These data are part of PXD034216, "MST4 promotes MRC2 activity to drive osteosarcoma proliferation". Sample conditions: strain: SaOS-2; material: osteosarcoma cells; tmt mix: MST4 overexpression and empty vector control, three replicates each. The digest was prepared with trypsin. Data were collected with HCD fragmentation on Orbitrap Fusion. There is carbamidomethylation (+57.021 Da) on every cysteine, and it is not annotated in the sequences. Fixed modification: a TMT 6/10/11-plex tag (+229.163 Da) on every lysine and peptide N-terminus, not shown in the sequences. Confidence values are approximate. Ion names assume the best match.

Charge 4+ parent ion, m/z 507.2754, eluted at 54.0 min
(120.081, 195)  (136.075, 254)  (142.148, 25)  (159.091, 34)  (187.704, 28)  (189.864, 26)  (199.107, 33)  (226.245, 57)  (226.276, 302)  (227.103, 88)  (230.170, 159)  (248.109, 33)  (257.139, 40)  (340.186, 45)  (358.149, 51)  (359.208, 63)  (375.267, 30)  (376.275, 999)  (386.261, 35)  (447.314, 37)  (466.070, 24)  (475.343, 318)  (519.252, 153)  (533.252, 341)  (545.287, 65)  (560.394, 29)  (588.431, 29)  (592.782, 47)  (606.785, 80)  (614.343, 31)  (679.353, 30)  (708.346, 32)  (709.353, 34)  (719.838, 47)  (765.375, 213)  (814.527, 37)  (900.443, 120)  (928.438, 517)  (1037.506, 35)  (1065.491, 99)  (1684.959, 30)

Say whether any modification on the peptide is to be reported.
No, nothing to report.

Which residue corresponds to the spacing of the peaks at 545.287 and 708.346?
They sit 163.059 apart, and that matches tyrosine (Y) (residue mass 163.063).

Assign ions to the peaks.
y1 +K = 376.275, y2 +V = 475.343, y3 +L = 588.431, y5 +PE = 814.527, b1 +E = 359.208, b2 +W = 545.287, b3 +Y = 708.346, b4 +G = 765.375, b5 +Y = 928.438, b6 +H = 1065.491, b6++ = 533.252, b7++ +F = 606.785, b9++ +PE = 719.838, a5 = 900.443, a6 = 1037.506, int. PE-CO = 199.107, int. PE = 227.103, int. PEL = 340.186, int. GYH = 358.149, F immonium = 120.081, Y immonium = 136.075, W immonium = 159.091, intact tag = 230.170

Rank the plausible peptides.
{"EWYGYHFPELVK": "firm"}

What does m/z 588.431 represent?
You are looking at y3 at m/z 588.431, which corresponds to the last 3 residues (LVK), charge 1+.

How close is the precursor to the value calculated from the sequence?
The theoretical m/z is 507.2764, which gives an error of -2.0 ppm.

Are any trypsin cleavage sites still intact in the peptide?
No, none.